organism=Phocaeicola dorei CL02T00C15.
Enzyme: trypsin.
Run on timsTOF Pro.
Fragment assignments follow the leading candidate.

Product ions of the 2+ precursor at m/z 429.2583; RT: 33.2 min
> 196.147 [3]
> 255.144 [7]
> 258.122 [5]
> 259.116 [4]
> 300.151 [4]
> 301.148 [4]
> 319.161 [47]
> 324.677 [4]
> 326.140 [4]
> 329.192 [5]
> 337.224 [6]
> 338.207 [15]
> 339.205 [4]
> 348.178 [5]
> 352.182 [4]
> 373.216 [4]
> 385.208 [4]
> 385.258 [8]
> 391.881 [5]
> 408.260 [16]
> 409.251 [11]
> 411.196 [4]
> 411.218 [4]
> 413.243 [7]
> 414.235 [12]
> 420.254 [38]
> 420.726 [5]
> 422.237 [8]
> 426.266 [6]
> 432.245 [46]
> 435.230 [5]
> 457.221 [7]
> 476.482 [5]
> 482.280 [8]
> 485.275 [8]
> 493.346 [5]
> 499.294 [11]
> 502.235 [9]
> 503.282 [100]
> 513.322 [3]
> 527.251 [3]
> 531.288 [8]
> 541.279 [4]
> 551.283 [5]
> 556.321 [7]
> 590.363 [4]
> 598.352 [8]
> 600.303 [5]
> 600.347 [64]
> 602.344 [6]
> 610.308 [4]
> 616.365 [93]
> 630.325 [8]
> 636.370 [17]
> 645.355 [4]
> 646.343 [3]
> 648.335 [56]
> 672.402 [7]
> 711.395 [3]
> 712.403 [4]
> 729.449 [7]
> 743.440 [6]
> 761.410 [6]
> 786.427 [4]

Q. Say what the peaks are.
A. 319.16: y_3 | 432.25: y_4 | 503.28: y_5 | 616.37: y_6 | 729.45: y_7 | 426.27: b_4 | 711.40: b_7 | 301.15: y_3-H2O | 414.24: y_4-H2O | 485.28: y_5-H2O | 598.35: y_6-H2O | 337.22: b_3-H2O | 338.21: b_3-NH3 | 408.26: b_4-H2O | 636.37: b_6-H2O | 420.25: p-H2O++

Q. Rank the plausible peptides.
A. QILAIDGK
Match confidence: 0.99

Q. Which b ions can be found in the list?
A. b4 and b7.

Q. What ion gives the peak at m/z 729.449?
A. m/z 729.449 = y_7; the last 7 residues (ILAIDGK), charge 1+.

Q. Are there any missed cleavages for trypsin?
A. Count: 0.

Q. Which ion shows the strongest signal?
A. The annotation at m/z 503.282 is y_5, which stands for the last 5 residues (AIDGK), charge 1+.